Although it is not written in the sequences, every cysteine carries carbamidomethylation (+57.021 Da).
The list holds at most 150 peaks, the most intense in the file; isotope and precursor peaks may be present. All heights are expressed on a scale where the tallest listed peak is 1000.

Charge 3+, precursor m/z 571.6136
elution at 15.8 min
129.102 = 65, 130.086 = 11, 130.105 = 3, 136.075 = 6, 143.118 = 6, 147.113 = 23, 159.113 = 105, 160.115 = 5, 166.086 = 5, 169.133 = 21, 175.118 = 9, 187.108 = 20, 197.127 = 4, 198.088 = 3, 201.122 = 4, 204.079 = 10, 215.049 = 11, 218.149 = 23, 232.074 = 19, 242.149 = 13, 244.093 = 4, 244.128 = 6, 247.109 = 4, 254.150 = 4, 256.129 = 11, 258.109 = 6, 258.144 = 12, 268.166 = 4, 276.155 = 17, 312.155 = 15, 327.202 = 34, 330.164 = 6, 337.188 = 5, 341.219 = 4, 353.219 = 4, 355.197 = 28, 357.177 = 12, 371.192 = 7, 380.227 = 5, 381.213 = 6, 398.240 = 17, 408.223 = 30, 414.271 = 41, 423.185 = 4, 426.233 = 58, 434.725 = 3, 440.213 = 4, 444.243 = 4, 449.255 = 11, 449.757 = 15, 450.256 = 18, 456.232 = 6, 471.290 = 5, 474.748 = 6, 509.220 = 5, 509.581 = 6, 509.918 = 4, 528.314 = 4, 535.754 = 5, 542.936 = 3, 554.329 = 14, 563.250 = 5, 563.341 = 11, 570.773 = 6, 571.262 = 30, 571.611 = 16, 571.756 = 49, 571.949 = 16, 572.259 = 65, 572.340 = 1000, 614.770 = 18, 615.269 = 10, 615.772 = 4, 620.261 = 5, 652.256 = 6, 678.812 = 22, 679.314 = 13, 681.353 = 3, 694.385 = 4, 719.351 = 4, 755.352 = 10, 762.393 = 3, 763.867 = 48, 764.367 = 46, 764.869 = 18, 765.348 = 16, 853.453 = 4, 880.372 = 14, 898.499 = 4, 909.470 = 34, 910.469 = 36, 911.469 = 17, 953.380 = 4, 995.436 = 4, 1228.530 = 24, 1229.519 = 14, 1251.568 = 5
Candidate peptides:
1. SVGIKPNHDLCSEEK 99%
Modifications: only the fixed ones
Molecular formula: C71H117N21O26S
Precursor mass error: -0.6 ppm
Taxon: Nezara viridula
Precursor neutral mass: 1711.819 Da
Peak identities:
y1-H2O	129.10
y1-NH3	130.09
y1-H2O 13C	130.11
y1	147.11
a2	159.11
a2 13C	160.12
b2	187.11
b3	244.13
y2-H2O	258.14
y2	276.16
b8-H2O 2+	408.22
b9 2+	474.75
y8 2+	509.22
y13 3+	509.58
y13 3+ 13C	509.92
parent 3+	571.61
parent 3+ 13C	571.95
y10 2+	614.77
y10 2+ 13C	615.27
y10 2+ 13C2	615.77
y5	652.26
y11 2+	678.81
y11 2+ 13C	679.31
b13 2+	719.35
y13-NH3 2+	755.35
y13 2+	763.87
y13 2+ 13C	764.37
y13 2+ 13C2	764.87
y6	765.35
y7	880.37
y10	1228.53
Likely co-fragmented peptide: ACGGTMITTTK, charge 2, m/z 570.77; its peaks: b2 232.07, y4 450.26, y5 563.34, y6 694.39, y9 909.47

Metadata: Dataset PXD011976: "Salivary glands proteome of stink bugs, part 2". Source organism: Nezara viridula. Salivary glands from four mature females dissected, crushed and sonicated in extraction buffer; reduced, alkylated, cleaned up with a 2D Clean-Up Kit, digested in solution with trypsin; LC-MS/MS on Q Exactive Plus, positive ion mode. Experimental condition: material: salivary glands; sex and stage: mature female; extract: soluble protein extract, trypsin digest. Digestion of the proteins employed trypsin. The mass spectrometer was Q Exactive Plus.